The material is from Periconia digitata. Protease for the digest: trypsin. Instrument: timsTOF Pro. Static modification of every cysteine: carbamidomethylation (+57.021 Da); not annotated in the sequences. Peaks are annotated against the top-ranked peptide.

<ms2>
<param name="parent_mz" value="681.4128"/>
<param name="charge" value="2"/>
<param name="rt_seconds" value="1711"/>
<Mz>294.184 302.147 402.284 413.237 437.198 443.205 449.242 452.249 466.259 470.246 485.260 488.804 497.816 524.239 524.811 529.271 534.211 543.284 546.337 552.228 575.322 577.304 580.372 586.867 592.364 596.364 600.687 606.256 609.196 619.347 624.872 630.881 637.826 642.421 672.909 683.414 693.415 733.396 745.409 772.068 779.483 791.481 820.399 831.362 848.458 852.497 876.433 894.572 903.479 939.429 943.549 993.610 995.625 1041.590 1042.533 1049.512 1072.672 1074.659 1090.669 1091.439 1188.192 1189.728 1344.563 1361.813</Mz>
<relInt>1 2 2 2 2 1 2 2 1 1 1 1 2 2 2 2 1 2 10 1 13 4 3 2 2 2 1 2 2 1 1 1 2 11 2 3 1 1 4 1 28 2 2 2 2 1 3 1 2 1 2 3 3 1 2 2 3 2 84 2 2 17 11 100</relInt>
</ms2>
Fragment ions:
452.249	b5-H2O
488.804	y8-NH3++
577.304	internal-PTIHQ
586.867	y10-NH3++
630.881	y11++
642.421	y5
672.909	p-NH3++
779.483	y6
848.458	b8
993.610	y8
1072.672	y9-H2O
1090.669	y9
1189.728	y10
1361.813	p
Assignment: TAVPTIHQILLR - very high
Chemical formula: C62H108N18O16; Theoretical neutral mass: 1360.8191 Da; Intensity explained: 69%; Bonds covered: 7 of 11; Species: Periconia digitata; Order not fixed by the main ion series: T5-I6, I9-R12